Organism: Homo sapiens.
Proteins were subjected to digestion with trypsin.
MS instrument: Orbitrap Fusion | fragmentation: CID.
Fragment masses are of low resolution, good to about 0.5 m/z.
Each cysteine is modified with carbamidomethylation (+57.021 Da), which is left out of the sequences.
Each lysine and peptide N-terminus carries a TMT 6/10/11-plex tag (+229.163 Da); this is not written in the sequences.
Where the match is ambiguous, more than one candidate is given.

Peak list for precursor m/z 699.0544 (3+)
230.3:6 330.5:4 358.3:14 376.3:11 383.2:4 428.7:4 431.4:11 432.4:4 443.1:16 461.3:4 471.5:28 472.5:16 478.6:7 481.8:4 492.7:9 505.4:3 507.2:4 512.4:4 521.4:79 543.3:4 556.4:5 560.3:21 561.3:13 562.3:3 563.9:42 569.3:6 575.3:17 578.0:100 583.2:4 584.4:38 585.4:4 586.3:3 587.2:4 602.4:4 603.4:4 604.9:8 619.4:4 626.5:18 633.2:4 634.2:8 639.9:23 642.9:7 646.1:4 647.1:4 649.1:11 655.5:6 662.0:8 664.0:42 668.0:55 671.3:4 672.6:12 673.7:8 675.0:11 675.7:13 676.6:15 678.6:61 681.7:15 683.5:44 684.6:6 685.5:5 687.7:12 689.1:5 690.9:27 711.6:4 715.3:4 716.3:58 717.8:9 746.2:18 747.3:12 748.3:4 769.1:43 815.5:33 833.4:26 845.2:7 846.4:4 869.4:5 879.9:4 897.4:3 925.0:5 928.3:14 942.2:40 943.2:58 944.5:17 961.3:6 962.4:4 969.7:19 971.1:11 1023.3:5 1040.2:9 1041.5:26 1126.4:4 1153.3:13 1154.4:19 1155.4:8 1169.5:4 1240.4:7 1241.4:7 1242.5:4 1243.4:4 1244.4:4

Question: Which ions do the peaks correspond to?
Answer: [(431.4, "y4"), (560.3, "y5 +E"), (675.0, "y6 +D"), (746.2, "y7 +A"), (845.2, "y8 +V"), (942.2, "y9 +P"), (471.5, "y9²⁺"), (869.4, "y16²⁺"), (358.3, "b1 +Q"), (443.1, "b5²⁺"), (492.7, "b6²⁺ +V"), (675.7, "b10²⁺"), (833.4, "b13²⁺ +ADE"), (717.8, "y14-H2O²⁺"), (432.4, "y4+i"), (846.4, "y8+i")]

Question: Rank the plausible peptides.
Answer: QRELQVGIPVADEAGQR (prob. 0.99)

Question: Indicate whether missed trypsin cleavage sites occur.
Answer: 1, namely after R2.

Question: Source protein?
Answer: Sideroflexin-3 (SFXN3, Q9BWM7), residues 197 to 213.